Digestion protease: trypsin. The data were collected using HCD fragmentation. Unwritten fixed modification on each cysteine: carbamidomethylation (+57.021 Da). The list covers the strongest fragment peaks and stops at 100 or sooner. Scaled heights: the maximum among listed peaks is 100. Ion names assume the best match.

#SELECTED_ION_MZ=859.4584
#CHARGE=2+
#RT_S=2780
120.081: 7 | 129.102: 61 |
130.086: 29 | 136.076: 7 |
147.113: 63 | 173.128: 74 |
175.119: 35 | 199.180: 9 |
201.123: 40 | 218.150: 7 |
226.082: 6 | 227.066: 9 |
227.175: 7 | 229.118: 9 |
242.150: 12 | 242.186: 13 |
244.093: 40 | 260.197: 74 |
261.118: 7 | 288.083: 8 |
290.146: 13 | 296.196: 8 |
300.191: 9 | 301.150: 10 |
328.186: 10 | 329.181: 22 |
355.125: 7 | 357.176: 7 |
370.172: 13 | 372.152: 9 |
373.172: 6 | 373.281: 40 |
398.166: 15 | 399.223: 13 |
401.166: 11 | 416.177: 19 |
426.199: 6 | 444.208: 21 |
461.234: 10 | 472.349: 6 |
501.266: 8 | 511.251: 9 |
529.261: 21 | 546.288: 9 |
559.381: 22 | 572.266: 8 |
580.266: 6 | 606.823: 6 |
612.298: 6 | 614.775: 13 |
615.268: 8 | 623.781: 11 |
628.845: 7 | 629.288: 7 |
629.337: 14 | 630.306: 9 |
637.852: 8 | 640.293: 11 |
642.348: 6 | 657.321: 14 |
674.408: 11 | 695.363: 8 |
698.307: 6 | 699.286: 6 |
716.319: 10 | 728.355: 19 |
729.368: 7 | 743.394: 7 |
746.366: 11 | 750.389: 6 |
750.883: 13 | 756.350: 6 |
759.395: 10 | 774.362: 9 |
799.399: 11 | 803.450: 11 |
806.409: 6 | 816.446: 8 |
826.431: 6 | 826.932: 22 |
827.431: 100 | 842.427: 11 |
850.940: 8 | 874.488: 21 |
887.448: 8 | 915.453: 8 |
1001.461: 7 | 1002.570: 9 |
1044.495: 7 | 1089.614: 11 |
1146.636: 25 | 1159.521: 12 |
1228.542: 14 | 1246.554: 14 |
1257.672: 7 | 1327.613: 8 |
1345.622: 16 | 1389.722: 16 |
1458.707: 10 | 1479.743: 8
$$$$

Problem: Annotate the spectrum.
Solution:
* 147.113 = y1
* 260.197 = y2
* 373.281 = y3
* 472.349 = y4
* 559.381 = y5
* 674.408 = y6
* 803.450 = y7
* 874.488 = y8
* 1089.614 = y10
* 1146.636 = y11
* 637.852 = y12^2
* 1389.722 = y13
* 695.363 = y13^2
* 759.395 = y14^2
* 201.123 = b2
* 329.181 = b3
* 444.208 = b4
* 572.266 = b5
* 629.288 = b6
* 716.319 = b7
* 915.453 = b9
* 1044.495 = b10
* 1159.521 = b11
* 580.266 = b11^2
* 1246.554 = b12
* 623.781 = b12^2
* 1345.622 = b13
* 1458.707 = b14
* 129.102 = y1-H2O
* 130.086 = y1-NH3
* 242.186 = y2-H2O
* 1257.672 = y12-NH3
* 628.845 = y12-H2O^2
* 629.337 = y12-NH3^2
* 750.389 = y14-H2O^2
* 750.883 = y14-NH3^2
* 426.199 = b4-H2O
* 698.307 = b7-H2O
* 1228.542 = b12-H2O
* 614.775 = b12-H2O^2
* 615.268 = b12-NH3^2
* 1327.613 = b13-H2O
* 173.128 = a2
* 850.940 = precursor-NH3^2
* 199.180 = LL-CO internal
* 227.175 = LL internal
* 242.150 = LQ internal
* 244.093 = QD internal
* 300.191 = SVL internal
* 357.176 = LQD internal
* 372.152 = QDQ internal

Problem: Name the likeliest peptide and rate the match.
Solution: SLQDQGSKAEDSVLLK
Confidence: high, 99%

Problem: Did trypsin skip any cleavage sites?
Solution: No cut occurred after K8, so the count is 1.